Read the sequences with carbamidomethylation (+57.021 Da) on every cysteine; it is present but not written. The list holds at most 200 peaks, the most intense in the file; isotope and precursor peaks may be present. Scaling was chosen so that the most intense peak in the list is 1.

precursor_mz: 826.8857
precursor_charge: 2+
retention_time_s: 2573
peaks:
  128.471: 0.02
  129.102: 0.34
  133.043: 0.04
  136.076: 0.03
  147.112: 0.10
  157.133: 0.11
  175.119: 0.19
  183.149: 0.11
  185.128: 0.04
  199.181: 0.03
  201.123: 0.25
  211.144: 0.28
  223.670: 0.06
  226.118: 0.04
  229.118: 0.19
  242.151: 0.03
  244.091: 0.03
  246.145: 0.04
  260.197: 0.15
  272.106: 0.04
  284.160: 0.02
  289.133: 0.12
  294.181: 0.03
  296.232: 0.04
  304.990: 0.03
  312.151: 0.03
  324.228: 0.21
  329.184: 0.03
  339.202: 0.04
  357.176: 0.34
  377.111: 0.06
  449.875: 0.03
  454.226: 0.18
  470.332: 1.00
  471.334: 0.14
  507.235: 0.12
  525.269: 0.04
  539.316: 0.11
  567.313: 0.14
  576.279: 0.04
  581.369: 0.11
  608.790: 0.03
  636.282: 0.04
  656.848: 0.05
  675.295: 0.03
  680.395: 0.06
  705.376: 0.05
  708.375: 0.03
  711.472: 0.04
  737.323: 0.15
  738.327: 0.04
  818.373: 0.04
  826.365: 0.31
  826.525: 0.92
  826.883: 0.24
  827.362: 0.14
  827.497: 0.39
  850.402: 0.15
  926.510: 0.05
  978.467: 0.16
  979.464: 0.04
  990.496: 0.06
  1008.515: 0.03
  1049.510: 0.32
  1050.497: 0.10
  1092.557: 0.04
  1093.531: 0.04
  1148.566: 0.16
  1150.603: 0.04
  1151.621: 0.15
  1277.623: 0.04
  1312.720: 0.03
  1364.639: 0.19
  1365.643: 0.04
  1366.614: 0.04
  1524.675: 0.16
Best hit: KCSEVAQLTEGMSGR
Certainty: near certain, 99%
Close rivals: n/a
PTMs: only the fixed ones; Elemental formula: C65H113N21O25S2; Calculated monoisotopic mass: 1651.7658 Da; Bonds covered: 11 of 14; Organism: Mus musculus; Observed mass: 1651.757 Da; Residues whose order the peaks leave open: G11-G14
Peak identities: 175.119 is y1+; 507.235 is y5+; 636.282 is y6+; 737.323 is y7+; 850.402 is y8+; 978.467 is y9+; 1049.510 is y10+; 1148.566 is y11+; 1277.623 is y12+; 1364.639 is y13+; 1524.675 is y14+; 289.133 is b2+; 272.106 is b2-NH3+; 818.373 is prec-NH3++; 377.111 is CSE internal; 133.043 is imm. C(cam); 738.327 is y7+ isotope; 979.464 is y9+ isotope; 1365.643 is y13+ isotope

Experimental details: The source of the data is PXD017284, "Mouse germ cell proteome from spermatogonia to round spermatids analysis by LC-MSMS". Sample organism: Mus musculus. Experimental condition: material: male germ cells; fraction: fraction 2. Peptides were produced with trypsin as the protease. These are HCD spectra acquired on Q Exactive HF.